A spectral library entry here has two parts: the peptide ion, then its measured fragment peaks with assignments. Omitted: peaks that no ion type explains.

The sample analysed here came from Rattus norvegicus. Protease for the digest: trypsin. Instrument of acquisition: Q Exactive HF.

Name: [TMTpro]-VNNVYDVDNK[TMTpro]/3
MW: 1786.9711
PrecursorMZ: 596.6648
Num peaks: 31
136.076 31 immonium Y
187.108 7 int. DV-CO
215.103 3 int. DV
229.093 2 int. NN
251.103 2 int. YD-CO
279.098 7 int. YD
305.214 14 tag ion
330.129 1 int. DVD
376.288 3 a1
378.166 2 int. VYD
404.283 15 b1
451.320 18 y1
518.326 27 b2
548.336 4 y2-NH3
565.363 20 y2
604.371 9 a3
615.343 4 b3-NH3
632.369 100 b3
662.380 2 y3-H2O
663.362 5 y3-NH3
680.390 30 y3
703.442 12 a4
714.410 2 b4-NH3
731.437 34 b4
762.431 2 y4-NH3
779.458 8 y4
894.487 12 precursor++
992.501 3 b6-NH3
1009.528 17 b6
1040.526 1 y6-NH3
1057.548 5 y6
How sure: 99%

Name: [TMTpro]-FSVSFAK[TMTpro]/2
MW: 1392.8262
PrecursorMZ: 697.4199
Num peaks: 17
120.081 44 immonium F
305.214 63 tag ion
424.288 13 a1
451.320 100 y1
452.283 30 b1
522.357 29 y2
539.315 29 b2
610.388 9 a3
638.385 27 b3
669.427 20 y3
725.417 32 b4
756.457 49 y4
854.473 10 b5-H2O
855.527 9 y5
872.483 20 b5
942.559 23 y6
943.518 28 b6
How sure: 99%

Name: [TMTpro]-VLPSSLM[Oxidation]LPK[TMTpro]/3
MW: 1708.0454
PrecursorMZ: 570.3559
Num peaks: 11
305.214 13 tag ion
404.283 18 b1
451.320 40 y1
517.367 54 b2
548.373 100 y2
661.457 7 y3
683.441 8 b4-H2O
701.453 6 b4
770.473 48 b5-H2O
788.483 38 b5
901.568 14 b6
How sure: 99%

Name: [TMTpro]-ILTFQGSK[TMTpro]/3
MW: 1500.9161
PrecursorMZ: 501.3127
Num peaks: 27
117.066 1 int. GS-CO
120.081 100 immonium F
145.061 1 int. GS
186.087 2 int. QG
221.128 6 int. TF-CO
249.123 2 int. TF
260.674 1 y2-H2O++
276.134 5 int. FQ
305.214 9 tag ion
390.303 11 a1
418.298 37 b1
451.320 21 y1
503.388 2 a2
520.340 1 y2-H2O
531.382 37 b2
538.352 18 y2
577.362 7 y3-H2O
595.373 49 y3
604.435 4 a3
614.419 44 b3-H2O
632.430 54 b3
705.422 11 y4-H2O
706.405 16 y4-NH3
723.432 6 y4
751.503 5 a4
761.488 6 b4-H2O
779.498 9 b4
How sure: 99%